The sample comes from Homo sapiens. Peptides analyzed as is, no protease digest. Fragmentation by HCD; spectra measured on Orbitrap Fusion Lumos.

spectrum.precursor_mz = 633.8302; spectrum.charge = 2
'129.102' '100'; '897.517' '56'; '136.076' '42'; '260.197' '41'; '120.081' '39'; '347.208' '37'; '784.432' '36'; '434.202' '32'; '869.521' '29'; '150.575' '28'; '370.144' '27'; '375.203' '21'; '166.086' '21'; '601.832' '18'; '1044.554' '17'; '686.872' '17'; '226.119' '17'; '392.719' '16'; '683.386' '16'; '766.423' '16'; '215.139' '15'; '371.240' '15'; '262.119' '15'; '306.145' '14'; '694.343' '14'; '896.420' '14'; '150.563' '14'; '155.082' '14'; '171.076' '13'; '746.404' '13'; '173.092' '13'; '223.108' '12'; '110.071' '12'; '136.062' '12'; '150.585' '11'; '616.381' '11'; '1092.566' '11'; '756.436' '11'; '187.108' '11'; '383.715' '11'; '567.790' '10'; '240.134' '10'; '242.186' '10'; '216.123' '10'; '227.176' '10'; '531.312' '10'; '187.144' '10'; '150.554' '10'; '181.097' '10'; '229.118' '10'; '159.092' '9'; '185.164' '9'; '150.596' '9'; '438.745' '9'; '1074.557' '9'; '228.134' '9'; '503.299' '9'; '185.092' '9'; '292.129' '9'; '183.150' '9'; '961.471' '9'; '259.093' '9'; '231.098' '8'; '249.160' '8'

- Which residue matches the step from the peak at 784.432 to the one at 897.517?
  The distance between the peaks is 113.085, which fits the residue mass of leucine or isoleucine (L/I), 113.084.

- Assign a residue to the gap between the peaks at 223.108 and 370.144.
  Here the gap is 147.036, a match for methionine (M) with oxidation with its residue mass of 147.035.

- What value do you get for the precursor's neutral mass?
  Neutral mass: 1265.646 Da; formula: (m/z − 1.00728) × 2.

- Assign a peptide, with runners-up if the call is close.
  {"RTLPTNTLM[Oxidation]GF": "99%"}

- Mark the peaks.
  120.08 [imm F]; 166.09 [y1]; 223.11 [y2]; 306.15 [y3-CH4SO]; 370.14 [y3]; 371.24 [b3]; 383.72 [b7-H2O++]; 392.72 [b7++]; 601.83 [precursor-CH4SO++]; 683.39 [b6]; 756.44 [a7]; 766.42 [b7-H2O]; 784.43 [b7]; 869.52 [a8]; 896.42 [y8]; 897.52 [b8]; 1044.55 [b9]

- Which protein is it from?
  Long-chain-fatty-acid--CoA ligase 1 (ACSL1, P33121), residues 23 to 33.

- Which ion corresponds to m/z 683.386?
  What appears at m/z 683.386 is b6, namely the first 6 residues (RTLPTN), charge 1+.